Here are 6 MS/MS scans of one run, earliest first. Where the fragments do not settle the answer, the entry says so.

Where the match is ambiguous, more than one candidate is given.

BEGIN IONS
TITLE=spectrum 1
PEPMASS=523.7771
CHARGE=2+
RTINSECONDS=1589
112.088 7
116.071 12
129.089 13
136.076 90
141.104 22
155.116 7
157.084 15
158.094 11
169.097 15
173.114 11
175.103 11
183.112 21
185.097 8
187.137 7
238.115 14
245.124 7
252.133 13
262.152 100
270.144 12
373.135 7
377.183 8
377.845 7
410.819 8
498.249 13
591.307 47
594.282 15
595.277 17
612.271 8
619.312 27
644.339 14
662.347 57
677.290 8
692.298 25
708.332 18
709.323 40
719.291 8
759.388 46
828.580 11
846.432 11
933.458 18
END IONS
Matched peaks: none made
Peptide: no peptide assigned

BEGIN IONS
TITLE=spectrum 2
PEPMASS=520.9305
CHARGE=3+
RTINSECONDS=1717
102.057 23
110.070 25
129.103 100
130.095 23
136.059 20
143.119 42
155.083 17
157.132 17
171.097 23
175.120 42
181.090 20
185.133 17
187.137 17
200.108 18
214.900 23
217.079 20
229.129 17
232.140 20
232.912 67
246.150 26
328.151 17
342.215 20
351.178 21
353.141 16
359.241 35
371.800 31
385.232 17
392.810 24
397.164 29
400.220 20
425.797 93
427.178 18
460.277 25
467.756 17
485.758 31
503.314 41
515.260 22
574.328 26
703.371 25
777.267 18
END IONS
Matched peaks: {"102.057": "Imm-E", "143.119": "a2", "175.120": "y1", "229.129": "y2-NH3", "342.215": "y3-NH3", "359.241": "y3", "400.220": "int(NTLA)", "515.260": "precursor-NH3³⁺", "574.328": "y5", "703.371": "y6"}
Peptide: GIKVEDTDENTLAR
P(correct): 75%

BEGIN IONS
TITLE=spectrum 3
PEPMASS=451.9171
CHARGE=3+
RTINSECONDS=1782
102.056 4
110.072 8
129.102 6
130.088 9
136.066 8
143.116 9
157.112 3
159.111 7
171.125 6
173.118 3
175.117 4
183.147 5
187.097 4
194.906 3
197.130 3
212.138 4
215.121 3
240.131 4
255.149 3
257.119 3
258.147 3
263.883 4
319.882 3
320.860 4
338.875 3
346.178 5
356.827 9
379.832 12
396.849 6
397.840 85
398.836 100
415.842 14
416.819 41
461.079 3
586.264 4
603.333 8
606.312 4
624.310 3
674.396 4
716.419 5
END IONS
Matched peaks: none made
Peptide: unknown

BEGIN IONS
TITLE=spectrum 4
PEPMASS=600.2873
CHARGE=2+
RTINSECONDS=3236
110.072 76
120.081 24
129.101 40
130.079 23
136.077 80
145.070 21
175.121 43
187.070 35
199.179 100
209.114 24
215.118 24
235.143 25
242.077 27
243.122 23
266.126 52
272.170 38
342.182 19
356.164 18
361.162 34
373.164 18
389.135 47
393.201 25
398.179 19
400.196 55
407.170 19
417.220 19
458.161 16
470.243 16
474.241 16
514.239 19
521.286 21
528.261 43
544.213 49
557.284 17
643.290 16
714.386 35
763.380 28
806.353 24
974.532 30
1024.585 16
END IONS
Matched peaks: {"110.072": "Imm-H", "136.077": "Imm-Y", "235.143": "a2", "400.196": "b3", "528.261": "b4", "544.213": "int(HQYD)", "806.353": "b6"}
Peptide: YVHQYDYVL
P(correct): 25%

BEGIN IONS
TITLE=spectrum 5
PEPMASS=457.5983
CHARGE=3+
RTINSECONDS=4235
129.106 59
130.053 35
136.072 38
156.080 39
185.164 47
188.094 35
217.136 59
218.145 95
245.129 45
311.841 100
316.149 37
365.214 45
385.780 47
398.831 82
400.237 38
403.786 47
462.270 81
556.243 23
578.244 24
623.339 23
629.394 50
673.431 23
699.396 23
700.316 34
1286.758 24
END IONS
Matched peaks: {"185.164": "a2", "365.214": "y3", "462.270": "y4", "699.396": "b6"}
Peptide: LVDKGWPIPFAK
P(correct): 70%

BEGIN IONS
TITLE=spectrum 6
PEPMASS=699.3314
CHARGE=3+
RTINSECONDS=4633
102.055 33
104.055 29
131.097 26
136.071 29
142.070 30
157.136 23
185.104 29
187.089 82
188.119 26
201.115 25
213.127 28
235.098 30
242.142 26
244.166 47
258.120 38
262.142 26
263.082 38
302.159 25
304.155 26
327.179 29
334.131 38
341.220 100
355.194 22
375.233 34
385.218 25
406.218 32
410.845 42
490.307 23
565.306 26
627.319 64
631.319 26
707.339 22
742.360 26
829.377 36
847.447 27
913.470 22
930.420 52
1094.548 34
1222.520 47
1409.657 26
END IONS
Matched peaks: none made
Peptide: unknown

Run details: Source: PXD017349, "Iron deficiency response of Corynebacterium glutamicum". The sample was sourced from Corynebacterium glutamicum ATCC 13032. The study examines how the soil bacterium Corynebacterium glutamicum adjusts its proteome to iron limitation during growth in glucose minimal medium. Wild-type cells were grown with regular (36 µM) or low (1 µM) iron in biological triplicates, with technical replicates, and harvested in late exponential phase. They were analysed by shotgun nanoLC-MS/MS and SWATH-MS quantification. Conditions of this sample: strain: ATCC 13032; genotype: wild type; material: cells; medium: glucose minimal medium; time: late exponential phase; treatment: regular iron; dose: 36 µM iron. The protease here was trypsin. Data were collected on TripleTOF 6600.